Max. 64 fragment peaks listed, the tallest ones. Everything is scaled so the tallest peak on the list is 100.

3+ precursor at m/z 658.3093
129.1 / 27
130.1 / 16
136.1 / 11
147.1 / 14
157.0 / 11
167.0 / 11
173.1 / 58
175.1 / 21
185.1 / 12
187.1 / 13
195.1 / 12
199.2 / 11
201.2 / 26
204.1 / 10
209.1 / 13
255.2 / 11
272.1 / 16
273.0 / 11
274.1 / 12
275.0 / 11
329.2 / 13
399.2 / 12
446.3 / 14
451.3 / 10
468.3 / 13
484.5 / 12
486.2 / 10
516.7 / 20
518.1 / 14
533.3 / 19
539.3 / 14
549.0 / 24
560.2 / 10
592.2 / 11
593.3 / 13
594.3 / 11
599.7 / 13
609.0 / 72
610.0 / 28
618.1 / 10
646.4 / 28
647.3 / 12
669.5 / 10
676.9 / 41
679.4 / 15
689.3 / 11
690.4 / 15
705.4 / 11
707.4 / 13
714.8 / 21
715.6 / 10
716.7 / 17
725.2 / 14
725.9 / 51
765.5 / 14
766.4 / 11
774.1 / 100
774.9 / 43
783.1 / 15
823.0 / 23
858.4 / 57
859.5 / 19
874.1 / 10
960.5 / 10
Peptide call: SLQPPPGRS[+79.9663]DPDLSSSPR (very strong)
Mods: phosphorylation on S9
Theoretical neutral mass: 1971.9051 Da
Matched intensity: 41%
Bonds covered: 9 of 17
Protein: Serine/threonine-protein kinase BRSK1 (Brsk1, Q5RJI5)
Location: 743-760
Species: Mus musculus
Ions assigned: 173.1 -> a2; 175.1 -> y1; 201.2 -> b2; 255.2 -> y2-NH3; 272.1 -> y2; 329.2 -> b3; 446.3 -> y4; 533.3 -> y5; 646.4 -> y6; 647.3 -> y6 isotope; 676.9 -> y13-H3PO4^2; 725.9 -> y13^2; 774.1 -> y15-H3PO4^2 or y14^2; 823.0 -> y15^2; 858.4 -> y8; 859.5 -> y8 isotope

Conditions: This sample is of Mus musculus origin. Instrument: Orbitrap Fusion Lumos. Fragments were measured at unit resolution, so match them within 0.5 m/z.